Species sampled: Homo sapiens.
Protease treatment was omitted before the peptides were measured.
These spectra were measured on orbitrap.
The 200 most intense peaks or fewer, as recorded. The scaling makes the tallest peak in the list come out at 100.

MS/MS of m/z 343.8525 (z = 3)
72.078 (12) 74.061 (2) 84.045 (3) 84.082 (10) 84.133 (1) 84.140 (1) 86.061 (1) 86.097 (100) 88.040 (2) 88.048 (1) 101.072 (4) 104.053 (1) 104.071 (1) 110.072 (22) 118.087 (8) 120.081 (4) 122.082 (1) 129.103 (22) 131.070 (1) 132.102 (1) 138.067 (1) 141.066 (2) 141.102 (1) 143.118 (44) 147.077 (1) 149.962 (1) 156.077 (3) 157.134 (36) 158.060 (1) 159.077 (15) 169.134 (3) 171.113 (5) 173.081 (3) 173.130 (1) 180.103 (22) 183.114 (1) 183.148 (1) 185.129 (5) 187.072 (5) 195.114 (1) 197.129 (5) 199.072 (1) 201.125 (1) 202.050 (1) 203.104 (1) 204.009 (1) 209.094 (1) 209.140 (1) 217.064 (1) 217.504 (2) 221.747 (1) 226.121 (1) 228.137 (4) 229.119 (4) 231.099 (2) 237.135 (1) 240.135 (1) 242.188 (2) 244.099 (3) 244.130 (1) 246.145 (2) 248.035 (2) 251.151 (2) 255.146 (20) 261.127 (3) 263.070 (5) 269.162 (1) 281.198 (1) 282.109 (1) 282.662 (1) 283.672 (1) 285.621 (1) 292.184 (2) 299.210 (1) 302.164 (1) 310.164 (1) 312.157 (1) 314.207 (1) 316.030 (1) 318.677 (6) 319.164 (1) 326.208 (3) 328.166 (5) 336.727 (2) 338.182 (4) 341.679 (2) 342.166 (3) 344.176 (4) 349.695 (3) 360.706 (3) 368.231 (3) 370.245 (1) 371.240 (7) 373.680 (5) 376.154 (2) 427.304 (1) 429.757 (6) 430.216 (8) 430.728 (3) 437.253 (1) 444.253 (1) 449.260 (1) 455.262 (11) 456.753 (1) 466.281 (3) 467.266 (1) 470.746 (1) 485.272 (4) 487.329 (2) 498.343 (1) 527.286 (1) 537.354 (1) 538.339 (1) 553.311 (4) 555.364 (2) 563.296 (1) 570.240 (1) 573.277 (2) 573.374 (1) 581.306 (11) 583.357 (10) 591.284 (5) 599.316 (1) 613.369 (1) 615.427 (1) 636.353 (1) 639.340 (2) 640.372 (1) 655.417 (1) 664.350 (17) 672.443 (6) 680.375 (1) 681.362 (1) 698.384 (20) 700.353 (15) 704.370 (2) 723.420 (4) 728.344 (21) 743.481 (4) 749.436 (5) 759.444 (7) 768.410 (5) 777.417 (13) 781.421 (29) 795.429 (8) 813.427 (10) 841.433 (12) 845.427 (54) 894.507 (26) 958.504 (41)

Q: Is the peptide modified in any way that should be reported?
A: Yes. To be listed: oxidation on M3.

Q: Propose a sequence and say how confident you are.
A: ALM[Oxidation]DKSLHV
Certainty: 0.99
Lower-ranked matches: -

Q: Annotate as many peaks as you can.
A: [(86.097, "imm(L/I)"), (845.427, "y7"), (958.504, "y8"), (157.134, "a2"), (781.421, "y7-CH4SO"), (894.507, "y8-CH4SO"), (110.072, "imm(H)"), (255.146, "y2"), (698.384, "y6"), (455.262, "y4"), (583.357, "y5"), (84.082, "imm(K-NH3)"), (118.087, "y1"), (185.129, "b2"), (263.070, "int(M[Oxidation]D)"), (338.182, "p-NH3+++"), (228.137, "y4++"), (349.695, "y6++"), (466.281, "int(KSLH)"), (261.127, "int(LM[Oxidation])"), (368.231, "y3"), (88.040, "imm(D)"), (251.151, "int(LH)"), (292.184, "y5++"), (376.154, "int(LM[Oxidation]D)"), (680.375, "y6-H2O"), (237.135, "y2-H2O"), (183.114, "int(SL-H2O)"), (201.125, "int(SL)"), (104.053, "imm(M)"), (244.130, "int(DK)"), (470.746, "y8-H2O++"), (437.253, "y4-H2O"), (681.362, "y6-NH3"), (283.672, "y5-NH3++"), (173.130, "int(SL-CO)")]

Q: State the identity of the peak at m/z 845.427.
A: The peak at m/z 845.427 comes from y7, that is, the last 7 residues (MDKSLHV), charge 1+.

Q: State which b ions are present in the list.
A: b2.